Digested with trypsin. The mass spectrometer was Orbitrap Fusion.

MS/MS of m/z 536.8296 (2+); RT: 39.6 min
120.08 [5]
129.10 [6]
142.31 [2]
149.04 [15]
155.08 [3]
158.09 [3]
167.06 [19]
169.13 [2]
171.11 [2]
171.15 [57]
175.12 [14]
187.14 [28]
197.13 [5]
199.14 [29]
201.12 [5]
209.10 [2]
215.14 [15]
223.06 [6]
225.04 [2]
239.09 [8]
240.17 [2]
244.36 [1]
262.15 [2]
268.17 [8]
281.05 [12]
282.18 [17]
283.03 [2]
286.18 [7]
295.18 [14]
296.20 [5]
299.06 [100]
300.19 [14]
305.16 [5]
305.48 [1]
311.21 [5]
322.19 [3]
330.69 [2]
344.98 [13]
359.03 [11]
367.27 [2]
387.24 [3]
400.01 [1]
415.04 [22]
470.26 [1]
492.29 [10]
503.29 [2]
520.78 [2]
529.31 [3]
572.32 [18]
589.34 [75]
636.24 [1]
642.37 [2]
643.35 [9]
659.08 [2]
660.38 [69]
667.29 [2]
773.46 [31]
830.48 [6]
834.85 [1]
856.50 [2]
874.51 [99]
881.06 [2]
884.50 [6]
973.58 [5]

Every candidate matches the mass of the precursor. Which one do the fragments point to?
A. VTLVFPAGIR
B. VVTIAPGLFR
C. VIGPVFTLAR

Choose B, VVTIAPGLFR. Per candidate, the matched b and y ions number 5 for A, 13 for B and 2 for C.

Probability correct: 0.99
Assigned peaks:
120.08 → F immonium
155.08 → PG internal
158.09 → y1-NH3
171.11 → GL internal
171.15 → a2
175.12 → y1
187.14 → TI-CO internal
197.13 → TI-H2O internal
199.14 → b2
201.12 → VT internal
215.14 → TI internal
268.17 → PGL internal
282.18 → b3-H2O
286.18 → TIA internal
295.18 → y5++
300.19 → b3
305.16 → y2-NH3
322.19 → y2
330.69 → y6++
387.24 → y7++
492.29 → y4
572.32 → y5-NH3
589.34 → y5
643.35 → y6-NH3
660.38 → y6
773.46 → y7
856.50 → y8-H2O
874.51 → y8
973.58 → y9